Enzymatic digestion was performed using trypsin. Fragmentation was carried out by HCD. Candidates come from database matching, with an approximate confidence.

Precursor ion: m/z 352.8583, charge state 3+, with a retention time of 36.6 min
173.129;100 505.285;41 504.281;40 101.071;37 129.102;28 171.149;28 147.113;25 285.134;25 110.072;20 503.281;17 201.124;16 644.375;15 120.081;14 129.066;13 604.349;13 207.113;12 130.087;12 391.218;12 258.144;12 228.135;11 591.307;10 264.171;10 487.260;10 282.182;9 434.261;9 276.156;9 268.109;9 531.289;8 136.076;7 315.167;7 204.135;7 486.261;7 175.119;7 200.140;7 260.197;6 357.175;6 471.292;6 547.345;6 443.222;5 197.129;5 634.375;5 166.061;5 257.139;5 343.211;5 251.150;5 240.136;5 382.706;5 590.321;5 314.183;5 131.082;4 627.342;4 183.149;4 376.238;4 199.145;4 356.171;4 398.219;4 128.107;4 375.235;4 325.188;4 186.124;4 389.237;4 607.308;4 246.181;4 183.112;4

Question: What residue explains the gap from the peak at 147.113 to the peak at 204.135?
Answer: The spacing comes out at 57.022. That corresponds to glycine (G), residue mass 57.021.

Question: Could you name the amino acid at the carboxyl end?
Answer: Lysine [K].

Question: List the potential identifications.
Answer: GAFHLAQQGK
Certainty: near certain

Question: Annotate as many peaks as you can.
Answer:
101.071	a2
110.072	imm(H)
120.081	imm(F)
129.066	b2
129.102	y1-H2O
130.087	y1-NH3
147.113	y1
186.124	y2-H2O
204.135	y2
314.183	y3-H2O
315.167	y3-NH3
356.171	int(AFH)
382.706	y7-NH3 2+
391.218	y7 2+
398.219	int(FHL)
443.222	y4-NH3
531.289	y5
627.342	y6-NH3
644.375	y6

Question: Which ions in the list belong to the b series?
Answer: b2.